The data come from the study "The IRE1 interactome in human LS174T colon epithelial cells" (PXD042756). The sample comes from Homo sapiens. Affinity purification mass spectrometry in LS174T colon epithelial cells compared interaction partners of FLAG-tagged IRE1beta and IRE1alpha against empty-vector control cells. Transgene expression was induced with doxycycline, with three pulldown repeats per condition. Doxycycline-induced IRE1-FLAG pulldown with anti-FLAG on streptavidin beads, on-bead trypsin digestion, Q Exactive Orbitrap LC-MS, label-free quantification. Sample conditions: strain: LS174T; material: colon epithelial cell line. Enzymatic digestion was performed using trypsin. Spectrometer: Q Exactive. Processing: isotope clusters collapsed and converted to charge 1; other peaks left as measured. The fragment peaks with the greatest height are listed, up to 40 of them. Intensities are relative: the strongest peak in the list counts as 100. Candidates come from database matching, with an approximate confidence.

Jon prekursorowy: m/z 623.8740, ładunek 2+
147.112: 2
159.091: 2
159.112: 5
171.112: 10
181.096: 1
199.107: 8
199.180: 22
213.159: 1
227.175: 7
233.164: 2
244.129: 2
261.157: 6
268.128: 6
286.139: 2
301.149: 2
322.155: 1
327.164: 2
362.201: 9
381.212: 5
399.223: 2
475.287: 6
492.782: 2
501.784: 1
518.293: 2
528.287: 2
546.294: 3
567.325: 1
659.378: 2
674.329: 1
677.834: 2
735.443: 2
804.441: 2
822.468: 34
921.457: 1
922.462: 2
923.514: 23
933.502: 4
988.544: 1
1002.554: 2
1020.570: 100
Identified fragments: 147.112 (y_1+); 261.157 (y_2+); 362.201 (y_3+); 475.287 (y_4+); 735.443 (y_6+); 822.468 (y_7+); 923.514 (y_8+); 1020.570 (y_9+); 567.325 (y_10++); 227.175 (b_2+); 244.129 (y_2-NH3+); 1002.554 (y_9-H2O+); 501.784 (y_9-H2O++); 199.180 (a_2+); 171.112 (PT-CO internal); 181.096 (PT-H2O internal); 199.107 (PT internal); 268.128 (PTS-H2O internal); 286.139 (PTS internal); 399.223 (LPTS internal); 546.294 (PTSIF internal); 659.378 (PTSIFL internal)
Plausible peptides:
1. ILPTSIFLTNK: firm
Explained intensity: 87%
Bonds covered: 9 of 10
From protein: Protein arginine N-methyltransferase 5 (PRMT5, O14744)
Protein's organism: Homo sapiens
Neutral mass: 1245.733 Da
Termini: one end was not made by the enzyme